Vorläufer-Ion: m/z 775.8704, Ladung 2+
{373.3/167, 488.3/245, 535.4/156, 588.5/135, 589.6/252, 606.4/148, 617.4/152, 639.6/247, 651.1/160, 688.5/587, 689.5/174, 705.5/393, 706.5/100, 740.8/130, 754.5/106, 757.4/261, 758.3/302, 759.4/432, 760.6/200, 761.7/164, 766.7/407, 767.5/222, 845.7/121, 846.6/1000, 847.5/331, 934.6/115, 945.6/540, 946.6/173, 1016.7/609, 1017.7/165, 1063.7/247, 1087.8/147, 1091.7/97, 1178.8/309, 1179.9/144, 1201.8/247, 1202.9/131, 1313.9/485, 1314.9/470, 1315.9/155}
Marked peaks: y(3) = 373.3, y(4) = 488.3, b(5) = 535.4, b(6)-H2O = 588.5, b(6) = 606.4, y(5) = 617.4, y(13)++ = 651.1, y(6) = 688.5, y(6) isotope = 689.5, b(7) = 705.5, b(7) isotope = 706.5, y(7) = 759.4, y(7) isotope = 760.6, precursor-H2O++ = 766.7, y(8) = 846.6, y(8) isotope = 847.5, b(10) = 934.6, y(9) = 945.6, y(9) isotope = 946.6, y(10) = 1016.7, y(10) isotope = 1017.7, b(11) = 1063.7, y(11) = 1087.8, b(12) = 1178.8, b(12) isotope = 1179.9, y(12) = 1201.8, y(12) isotope = 1202.9
Assignment: SYVNAAVSAAEDPEK
Reliability: very high
Mods: none; Theoretical neutral mass: 1549.7260 Da; Share of listed intensity explained: 72%; Cleavages seen: 11 of 14; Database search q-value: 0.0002

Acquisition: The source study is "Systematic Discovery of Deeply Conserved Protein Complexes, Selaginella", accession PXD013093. The analysed material came from Selaginella moellendorffii. Sample conditions: run type: fraction series; material: green tissue; extract: native protein extract, size exclusion chromatography; fraction: SEC fraction 05. Protease for the digest: trypsin. Source instrument: Orbitrap Fusion Lumos. Low-resolution MS/MS; allow 0.5 m/z on fragment masses.